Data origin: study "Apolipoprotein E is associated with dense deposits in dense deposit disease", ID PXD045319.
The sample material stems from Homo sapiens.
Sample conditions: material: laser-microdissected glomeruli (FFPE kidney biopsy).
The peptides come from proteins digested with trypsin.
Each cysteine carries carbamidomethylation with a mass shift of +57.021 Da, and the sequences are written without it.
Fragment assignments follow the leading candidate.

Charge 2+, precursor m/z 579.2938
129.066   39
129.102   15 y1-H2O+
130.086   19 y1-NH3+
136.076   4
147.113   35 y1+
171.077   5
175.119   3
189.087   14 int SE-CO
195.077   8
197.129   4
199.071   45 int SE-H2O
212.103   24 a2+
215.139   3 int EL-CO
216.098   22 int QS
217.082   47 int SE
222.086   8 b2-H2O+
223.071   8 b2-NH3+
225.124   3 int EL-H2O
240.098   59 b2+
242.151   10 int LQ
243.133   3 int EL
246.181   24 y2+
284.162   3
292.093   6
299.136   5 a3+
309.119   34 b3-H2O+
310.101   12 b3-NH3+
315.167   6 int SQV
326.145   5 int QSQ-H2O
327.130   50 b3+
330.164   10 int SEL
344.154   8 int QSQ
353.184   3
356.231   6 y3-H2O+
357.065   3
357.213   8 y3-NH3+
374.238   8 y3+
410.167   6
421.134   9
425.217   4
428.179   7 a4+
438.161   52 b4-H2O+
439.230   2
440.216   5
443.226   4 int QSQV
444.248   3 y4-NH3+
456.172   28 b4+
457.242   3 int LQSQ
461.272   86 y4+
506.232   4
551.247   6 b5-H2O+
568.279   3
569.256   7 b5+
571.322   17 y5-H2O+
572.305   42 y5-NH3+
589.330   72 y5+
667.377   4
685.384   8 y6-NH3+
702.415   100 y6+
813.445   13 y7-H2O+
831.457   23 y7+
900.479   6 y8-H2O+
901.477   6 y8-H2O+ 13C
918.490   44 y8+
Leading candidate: [Gln->pyro-Glu]-QQSELQSQVK - high, 99%
Mods: cyclisation to pyroglutamate on the N-terminus
Chemical formula: C48H80N14O19
Matched intensity: 90%
Cleavages seen: 8 of 9
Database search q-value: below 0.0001
Taxon: Homo sapiens
Observed mass: 1156.573 Da
Stretches of unproven order: Q1-Q2